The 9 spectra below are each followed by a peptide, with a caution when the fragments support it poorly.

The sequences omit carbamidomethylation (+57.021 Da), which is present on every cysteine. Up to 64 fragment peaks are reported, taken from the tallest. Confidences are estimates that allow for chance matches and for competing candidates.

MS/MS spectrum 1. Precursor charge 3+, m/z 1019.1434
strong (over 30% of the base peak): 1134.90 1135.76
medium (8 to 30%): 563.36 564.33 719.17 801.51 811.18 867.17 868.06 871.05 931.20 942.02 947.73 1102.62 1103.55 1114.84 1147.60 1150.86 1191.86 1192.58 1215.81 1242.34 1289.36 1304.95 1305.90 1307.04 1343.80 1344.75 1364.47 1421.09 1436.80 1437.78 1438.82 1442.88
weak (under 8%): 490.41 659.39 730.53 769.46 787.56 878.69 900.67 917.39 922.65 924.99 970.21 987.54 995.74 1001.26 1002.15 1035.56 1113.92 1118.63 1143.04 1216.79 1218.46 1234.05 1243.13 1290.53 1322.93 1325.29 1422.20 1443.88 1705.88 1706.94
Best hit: TILDETNPFYQPALTDEDLAEDPPGHR selected as M+1
Certainty: highly likely, 90%
Alternatives: -
Modified residues: none
Species: Chlamydomonas reinhardtii
Neutral mass: 3054.408 Da (M+1 peak)
Order not shown by the fragments: T1-I2, D4-E5, P8-Y10, P12-D22, G25-R27
Ion assignments:
y(5)+ 563.36
y(5)+ isotope 564.33
b(7)-H2O+ 769.46
b(7)+ 787.56
y(16)++ 867.17
y(17)++ 931.20
y(25)+++ 947.73
y(20)++ 1134.90
y(21)++ 1191.86
y(11)-NH3+ 1218.46
y(22)++ 1242.34
b(24)++ 1343.80
y(24)++ 1364.47
y(25)++ 1421.09

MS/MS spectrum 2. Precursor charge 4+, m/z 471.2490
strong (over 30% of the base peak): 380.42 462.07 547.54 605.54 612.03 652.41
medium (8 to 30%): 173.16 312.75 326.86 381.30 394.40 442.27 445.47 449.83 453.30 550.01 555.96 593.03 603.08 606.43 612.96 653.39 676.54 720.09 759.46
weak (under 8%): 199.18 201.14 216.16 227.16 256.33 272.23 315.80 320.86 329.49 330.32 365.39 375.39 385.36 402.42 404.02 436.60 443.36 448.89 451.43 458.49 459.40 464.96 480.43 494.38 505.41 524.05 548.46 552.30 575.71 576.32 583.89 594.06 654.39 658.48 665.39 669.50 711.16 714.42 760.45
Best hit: SKILSEEFGWDKEIAK selected as M+2
Certainty: almost certain, 99%
Alternatives: -
Modified residues: none
Species: Chlamydomonas reinhardtii
Neutral mass: 1880.967 Da (M+2 peak)
Order not shown by the fragments: S1-K2, F8-K16
Ion assignments:
b(2)+ 216.16
b(7)++ 394.40
b(4)+ 442.27
b(4)+ isotope 443.36
y(7)++ or y(11)-H2O+++ 445.47
y(9)++ 547.54
y(14)+++ 555.96
y(10)++ 612.03
b(6)+ 658.48
y(11)++ 676.54
y(12)++ 720.09
a(7)+ 759.46

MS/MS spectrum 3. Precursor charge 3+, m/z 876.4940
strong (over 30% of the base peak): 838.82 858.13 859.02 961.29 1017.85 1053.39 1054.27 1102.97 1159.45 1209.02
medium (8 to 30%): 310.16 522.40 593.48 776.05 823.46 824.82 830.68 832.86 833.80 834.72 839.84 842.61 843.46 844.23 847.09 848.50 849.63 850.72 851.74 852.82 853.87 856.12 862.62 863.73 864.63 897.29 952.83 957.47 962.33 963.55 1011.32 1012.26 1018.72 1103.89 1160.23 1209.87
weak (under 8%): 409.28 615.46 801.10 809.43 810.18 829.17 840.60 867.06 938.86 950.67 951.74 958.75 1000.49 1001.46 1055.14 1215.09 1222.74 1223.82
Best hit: LPVLVALQELTEEQLVHVLTEPR selected as M+1
Certainty: highly likely, 90%
Alternatives: LPVLVALQELTEEQ[Deamidated]LVHVLTEPR (less likely, 5%)
Modified residues: none
Species: Chlamydomonas reinhardtii
Neutral mass: 2626.460 Da (M+1 peak)
Order not shown by the fragments: L1-P2, E9-L10, T11-L15, V16-H17, L19-R23
Ion assignments (top candidate):
b(3)+ 310.16
b(5)+ 522.40
b(6)+ 593.48
y(5)+ 615.46
y(13)++ 776.05
y(14)-H2O++ 823.46
b(8)+ 834.72
b(15)++ or y(22)+++ 838.82
y(15)++ 897.29
y(8)+ 950.67
b(17)++ 957.47
y(16)++ 961.29
y(17)++ 1017.85
y(18)++ 1053.39
y(19)++ 1102.97
y(20)++ 1159.45
y(21)++ 1209.02

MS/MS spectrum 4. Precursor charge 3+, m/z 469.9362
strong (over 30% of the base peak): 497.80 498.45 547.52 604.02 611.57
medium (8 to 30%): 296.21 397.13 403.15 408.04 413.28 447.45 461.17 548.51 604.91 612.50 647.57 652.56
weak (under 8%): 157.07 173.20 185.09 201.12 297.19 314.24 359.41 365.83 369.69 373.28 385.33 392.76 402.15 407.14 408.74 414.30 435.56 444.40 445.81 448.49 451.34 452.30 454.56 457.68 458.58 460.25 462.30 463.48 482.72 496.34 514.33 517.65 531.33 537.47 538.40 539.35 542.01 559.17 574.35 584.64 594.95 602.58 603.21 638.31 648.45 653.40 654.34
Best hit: LSIVTYKPQTTR selected as M+1
Certainty: almost certain, 99%
Alternatives: -
Modified residues: none
Species: Chlamydomonas reinhardtii
Neutral mass: 1406.787 Da (M+1 peak)
Order not shown by the fragments: Y6-R12
Ion assignments:
b(2)+ 201.12
b(3)-H2O+ 296.21
b(3)+ 314.24
b(7)++ or y(10)+++ 403.15
b(4)+ 413.28
b(4)+ isotope 414.30
y(7)++ 447.45
y(8)++ 497.80
b(5)+ 514.33
y(9)++ 547.52
y(10)++ 604.02
y(11)++ 647.57

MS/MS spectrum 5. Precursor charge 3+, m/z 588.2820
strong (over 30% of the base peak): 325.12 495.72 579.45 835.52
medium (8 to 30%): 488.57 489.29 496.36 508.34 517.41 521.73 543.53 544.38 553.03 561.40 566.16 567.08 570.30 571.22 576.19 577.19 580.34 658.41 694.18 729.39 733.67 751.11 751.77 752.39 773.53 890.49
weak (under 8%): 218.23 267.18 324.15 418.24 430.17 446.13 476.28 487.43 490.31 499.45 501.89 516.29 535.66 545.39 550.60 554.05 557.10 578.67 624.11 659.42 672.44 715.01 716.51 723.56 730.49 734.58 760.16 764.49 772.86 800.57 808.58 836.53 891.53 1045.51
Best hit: ENDGKASEMAAAAQAVAK selected as M+1
Certainty: highly likely, 85%
Alternatives: AASGGGTSTSGRGGGGGGAAAAK (less likely, 15%)
Modified residues: none
Species: Chlamydomonas reinhardtii
Neutral mass: 1761.824 Da (M+1 peak)
Order not shown by the fragments: E1-N2, D3-M9, Q14-A15, A17-K18
Ion assignments (top candidate):
y(2)+ 218.23
b(10)-H2O++ 508.34
y(5)+ 516.29
b(10)++ 517.41
b(11)++ 553.03
y(6)-NH3+ 570.30
b(12)-H2O++ 579.45
y(7)+ 658.41
y(7)+ isotope 659.42
b(15)++ 723.56
y(8)+ 729.39
y(8)+ isotope 730.49
y(16)-H2O++ 751.11
y(16)++ 760.16
b(16)++ 772.86
y(9)+ 800.57

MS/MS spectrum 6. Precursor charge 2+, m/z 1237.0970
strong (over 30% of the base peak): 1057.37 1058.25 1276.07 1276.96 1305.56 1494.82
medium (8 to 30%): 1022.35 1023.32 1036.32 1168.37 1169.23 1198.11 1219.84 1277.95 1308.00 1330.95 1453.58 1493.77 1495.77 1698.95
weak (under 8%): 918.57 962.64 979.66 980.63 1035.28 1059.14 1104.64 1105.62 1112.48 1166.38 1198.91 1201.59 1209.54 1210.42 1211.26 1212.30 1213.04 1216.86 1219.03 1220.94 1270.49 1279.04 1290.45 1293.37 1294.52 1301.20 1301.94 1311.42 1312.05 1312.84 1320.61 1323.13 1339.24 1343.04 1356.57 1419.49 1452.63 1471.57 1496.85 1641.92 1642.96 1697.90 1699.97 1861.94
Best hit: QIQLEYGFPYEWSANVLQMR selected as M+1
Certainty: about even, 50%
Alternatives: -
Neutral mass: 2472.179 Da (M+1 peak)
Ion assignments:
y(8)+ 918.57
b(8)-NH3+ 962.64
b(8)+ 979.66
b(8)+ isotope 980.63
y(9)+ 1104.64
y(9)+ isotope 1105.62
y(12)+ 1493.77
b(13)+ 1641.92
b(13)+ isotope 1642.96
y(14)+ 1697.90

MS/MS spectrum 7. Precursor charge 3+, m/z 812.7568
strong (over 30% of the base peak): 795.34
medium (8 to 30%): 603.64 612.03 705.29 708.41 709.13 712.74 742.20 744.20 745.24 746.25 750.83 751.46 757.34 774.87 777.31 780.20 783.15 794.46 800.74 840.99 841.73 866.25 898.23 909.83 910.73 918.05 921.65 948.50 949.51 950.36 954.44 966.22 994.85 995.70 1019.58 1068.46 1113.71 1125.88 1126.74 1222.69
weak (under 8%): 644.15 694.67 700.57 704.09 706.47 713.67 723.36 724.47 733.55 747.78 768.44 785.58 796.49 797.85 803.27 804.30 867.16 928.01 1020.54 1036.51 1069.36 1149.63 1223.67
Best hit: LADFGLSHVAHGPIATNTWGTLR selected as M+2
Certainty: highly likely, 85%
Alternatives: LADFGLSHVAHGPIATN[Deamidated]TWGTLR selected as M+1 (less likely, 10%)
Modified residues: none
Species: Chlamydomonas reinhardtii
Neutral mass: 2435.249 Da (M+2 peak)
Order not shown by the fragments: L1-A2, F4-G5, H8-H11, P13-I14, T18-R23
Ion assignments (top candidate):
b(12)++ 603.64
y(12)++ 644.15
b(14)++ 708.41
y(13)++ or y(20)+++ 712.74
y(6)+ 733.55
b(15)++ 744.20
b(16)++ 794.46
y(16)++ 866.25
y(17)++ 909.83
y(8)+ 948.50
y(18)++ 966.22
y(19)++ or b(19)++ 994.85
y(9)+ 1019.58
y(9)+ isotope 1020.54
y(20)++ 1068.46
y(21)++ 1125.88

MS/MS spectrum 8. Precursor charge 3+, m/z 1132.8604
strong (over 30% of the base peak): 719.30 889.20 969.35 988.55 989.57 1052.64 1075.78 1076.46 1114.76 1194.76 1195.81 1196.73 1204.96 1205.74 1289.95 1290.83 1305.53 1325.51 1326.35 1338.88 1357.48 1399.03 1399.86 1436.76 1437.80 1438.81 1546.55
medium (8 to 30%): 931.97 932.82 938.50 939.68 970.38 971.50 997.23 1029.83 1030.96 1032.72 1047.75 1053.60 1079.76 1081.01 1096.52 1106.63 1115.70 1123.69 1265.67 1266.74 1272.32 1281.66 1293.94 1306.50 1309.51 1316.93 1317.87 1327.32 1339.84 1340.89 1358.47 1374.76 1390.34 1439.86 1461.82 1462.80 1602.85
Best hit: SAVDNIFAGLSNNTGASGGGPDGAAAANGSAQGSLYR selected as M+1
Certainty: less likely, 30%
Alternatives: SAVDNIFAGLSNNTGASGGGPDGAAAAN[Deamidated]GSAQGSLYR (less likely, 30%); SAVDNIFAGLSN[Deamidated]NTGASGGGPDGAAAANGSAQGSLYR (less likely, 10%); SAVDNIFAGLSNN[Deamidated]TGASGGGPDGAAAANGSAQGSLYR (less likely, 5%)
Neutral mass: 3395.559 Da (M+1 peak)
Ion assignments (top candidate):
y(20)++ 889.20
y(9)+ 938.50
b(10)+ 988.55
y(10)+ 1052.64
y(10)+ isotope 1053.60
b(11)+ 1075.78
y(11)-NH3+ 1106.63
y(11)+ 1123.69
y(12)+ 1194.76
y(27)++ 1204.96
y(13)+ 1265.67
y(13)+ isotope 1266.74
y(29)++ 1289.95
y(30)++ 1325.51
y(31)++ 1399.03
b(15)+ 1461.82
b(15)+ isotope 1462.80

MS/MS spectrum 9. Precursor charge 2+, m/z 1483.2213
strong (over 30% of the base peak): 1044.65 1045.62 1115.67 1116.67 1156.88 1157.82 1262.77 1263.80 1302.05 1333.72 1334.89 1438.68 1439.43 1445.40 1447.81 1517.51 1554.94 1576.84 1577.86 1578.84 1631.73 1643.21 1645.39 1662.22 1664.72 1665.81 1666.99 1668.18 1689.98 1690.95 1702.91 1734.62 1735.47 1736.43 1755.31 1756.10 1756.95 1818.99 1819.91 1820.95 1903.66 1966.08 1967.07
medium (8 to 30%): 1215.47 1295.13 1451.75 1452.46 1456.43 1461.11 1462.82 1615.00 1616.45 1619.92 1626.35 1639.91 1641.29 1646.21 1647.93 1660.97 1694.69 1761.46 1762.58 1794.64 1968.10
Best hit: AGLSLDDIDVFEINEAFASQAFYSITK selected as M+1
Certainty: highly likely, 90%
Alternatives: -
Modified residues: none
Species: Chlamydomonas reinhardtii
Neutral mass: 2964.428 Da (M+1 peak)
Order not shown by the fragments: A1-V10, S19-K27
Ion assignments:
y(9)+ 1044.65
y(9)+ isotope 1045.62
y(10)+ 1115.67
y(10)+ isotope 1116.67
y(11)+ 1262.77
y(11)+ isotope 1263.80
y(12)+ 1333.72
y(12)+ isotope 1334.89
y(13)+ 1462.82
y(14)+ 1576.84
y(14)+ isotope 1577.86
y(15)+ 1689.98
b(16)+ 1702.91
y(16)+ 1818.99
y(16)+ isotope 1819.91
y(17)+ 1966.08
y(17)+ isotope 1967.07

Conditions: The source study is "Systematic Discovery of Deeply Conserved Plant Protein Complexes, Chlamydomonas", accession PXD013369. Sample organism: Chlamydomonas reinhardtii. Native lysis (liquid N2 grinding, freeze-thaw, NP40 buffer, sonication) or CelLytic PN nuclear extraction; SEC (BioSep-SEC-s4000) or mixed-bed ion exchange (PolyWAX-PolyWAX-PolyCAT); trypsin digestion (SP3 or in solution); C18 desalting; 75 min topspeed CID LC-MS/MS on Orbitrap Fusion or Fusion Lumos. Recorded for this sample: run type: fraction series; strain: UTEX 2337 (cell wall-less); material: whole cells; extract: nuclear extract (CelLytic PN kit); method: size exclusion fractionation (BioSep-SEC-s4000), Orbitrap Fusion; fraction: 34. Proteolysis was carried out with trypsin. MS2 resolution: low (0.5 m/z tolerance).